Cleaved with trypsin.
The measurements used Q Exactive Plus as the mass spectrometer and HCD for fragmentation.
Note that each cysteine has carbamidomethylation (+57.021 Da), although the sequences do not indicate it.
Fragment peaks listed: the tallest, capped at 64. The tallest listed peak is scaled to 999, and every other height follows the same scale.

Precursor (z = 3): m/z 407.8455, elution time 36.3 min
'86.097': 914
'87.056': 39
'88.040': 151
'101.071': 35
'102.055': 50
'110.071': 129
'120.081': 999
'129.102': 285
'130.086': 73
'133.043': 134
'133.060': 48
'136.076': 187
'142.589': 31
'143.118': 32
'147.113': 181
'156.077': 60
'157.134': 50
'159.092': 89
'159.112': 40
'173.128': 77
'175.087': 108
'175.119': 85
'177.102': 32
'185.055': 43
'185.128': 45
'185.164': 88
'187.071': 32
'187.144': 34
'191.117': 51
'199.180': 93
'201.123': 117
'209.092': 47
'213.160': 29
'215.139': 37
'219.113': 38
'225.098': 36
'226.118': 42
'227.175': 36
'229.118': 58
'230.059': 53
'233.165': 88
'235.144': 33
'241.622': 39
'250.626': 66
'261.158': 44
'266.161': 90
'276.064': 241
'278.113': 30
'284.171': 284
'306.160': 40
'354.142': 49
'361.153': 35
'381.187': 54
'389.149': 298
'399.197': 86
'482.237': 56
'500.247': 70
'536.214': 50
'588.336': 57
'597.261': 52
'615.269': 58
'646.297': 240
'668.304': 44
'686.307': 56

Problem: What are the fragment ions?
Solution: 86.097 -> imm(L/I); 88.040 -> imm(D); 110.071 -> imm(H); 120.081 -> imm(F); 129.102 -> y1-H2O; 130.086 -> y1-NH3; 133.043 -> a1; 142.589 -> y2++; 147.113 -> y1; 187.071 -> internal AD; 191.117 -> internal FA-CO; 201.123 -> internal DL-CO; 219.113 -> internal FA; 229.118 -> internal DL; 233.165 -> internal LF-CO; 241.622 -> y4-H2O++; 250.626 -> y4++; 261.158 -> internal LF; 266.161 -> y2-H2O; 276.064 -> b2; 284.171 -> y2; 354.142 -> internal TN[Deamidated]H; 361.153 -> a3; 381.187 -> y3-H2O; 389.149 -> b3; 399.197 -> y3; 482.237 -> y4-H2O; 500.247 -> y4; 536.214 -> b4; 597.261 -> y5-H2O; 615.269 -> y5; 668.304 -> y6-H2O; 686.307 -> y6

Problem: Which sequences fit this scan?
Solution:
* CDLFADTN[Deamidated]HK	99%

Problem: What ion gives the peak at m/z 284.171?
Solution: m/z 284.171 is assigned as y2, that is, the last 2 residues (HK), charge 1+.